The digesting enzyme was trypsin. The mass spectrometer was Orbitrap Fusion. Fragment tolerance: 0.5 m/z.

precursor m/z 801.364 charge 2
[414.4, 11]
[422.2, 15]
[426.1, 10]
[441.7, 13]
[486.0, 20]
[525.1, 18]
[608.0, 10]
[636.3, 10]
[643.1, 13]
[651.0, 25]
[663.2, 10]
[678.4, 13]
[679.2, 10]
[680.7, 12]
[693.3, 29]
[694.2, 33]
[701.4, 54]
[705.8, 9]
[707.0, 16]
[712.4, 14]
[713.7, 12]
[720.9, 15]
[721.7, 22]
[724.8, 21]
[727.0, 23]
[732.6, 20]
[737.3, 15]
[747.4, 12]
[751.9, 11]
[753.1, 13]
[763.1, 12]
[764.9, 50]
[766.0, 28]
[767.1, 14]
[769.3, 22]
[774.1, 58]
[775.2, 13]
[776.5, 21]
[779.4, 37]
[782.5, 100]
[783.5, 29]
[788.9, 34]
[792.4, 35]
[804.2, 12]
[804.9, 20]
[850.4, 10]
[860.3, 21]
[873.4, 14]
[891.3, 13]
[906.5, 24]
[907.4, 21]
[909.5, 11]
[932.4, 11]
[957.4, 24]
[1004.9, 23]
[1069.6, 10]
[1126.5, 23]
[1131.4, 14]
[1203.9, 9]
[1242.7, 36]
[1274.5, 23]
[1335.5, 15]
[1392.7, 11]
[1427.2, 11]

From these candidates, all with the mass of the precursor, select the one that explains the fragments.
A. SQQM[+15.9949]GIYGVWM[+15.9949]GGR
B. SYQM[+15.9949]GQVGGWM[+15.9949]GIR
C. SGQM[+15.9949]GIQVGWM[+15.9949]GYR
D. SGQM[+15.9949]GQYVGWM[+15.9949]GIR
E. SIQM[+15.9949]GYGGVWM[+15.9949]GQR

E, peptide SIQM[+15.9949]GYGGVWM[+15.9949]GQR.

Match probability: 99%
Fragment assignments: b6-H2O (678.4), y5 (693.3), y12++ (701.4), b9-H2O (891.3), y8 (906.5), b9 (909.5), y9 (1069.6), y10 (1126.5), b11 (1242.7)